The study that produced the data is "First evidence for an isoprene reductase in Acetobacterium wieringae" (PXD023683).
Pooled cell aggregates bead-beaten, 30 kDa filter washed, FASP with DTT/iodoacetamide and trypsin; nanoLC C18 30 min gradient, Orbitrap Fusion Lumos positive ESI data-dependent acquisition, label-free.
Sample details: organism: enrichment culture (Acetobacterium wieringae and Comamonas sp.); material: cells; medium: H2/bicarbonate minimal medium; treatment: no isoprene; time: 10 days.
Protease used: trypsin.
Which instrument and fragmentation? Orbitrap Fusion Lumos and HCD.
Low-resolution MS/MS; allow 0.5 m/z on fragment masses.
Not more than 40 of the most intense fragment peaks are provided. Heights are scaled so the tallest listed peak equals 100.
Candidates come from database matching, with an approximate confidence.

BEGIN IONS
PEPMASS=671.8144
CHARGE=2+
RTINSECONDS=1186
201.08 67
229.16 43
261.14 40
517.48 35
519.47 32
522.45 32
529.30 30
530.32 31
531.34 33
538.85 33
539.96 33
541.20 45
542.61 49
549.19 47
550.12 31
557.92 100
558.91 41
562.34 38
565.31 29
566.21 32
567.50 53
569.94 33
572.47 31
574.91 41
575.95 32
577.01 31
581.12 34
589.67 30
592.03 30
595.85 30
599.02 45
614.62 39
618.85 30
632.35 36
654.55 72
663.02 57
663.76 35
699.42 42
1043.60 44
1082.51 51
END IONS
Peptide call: DLASEKHDADNK
Probability correct: 0.99
Elemental formula: C54H87N17O23
Mass error: -1.4 ppm
Explained intensity: 36%
Bond coverage: 6 of 11
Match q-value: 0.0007
Observed mass: 1341.614 Da
Interpreted peaks: 201.08 [a2], 229.16 [b2], 261.14 [y2], 522.45 [y9++], 557.92 [y10++], 562.34 [y5], 589.67 [b11-H2O++], 614.62 [y11++], 663.02 [precursor-H2O++], 699.42 [y6], 1043.60 [y9], 1082.51 [b10]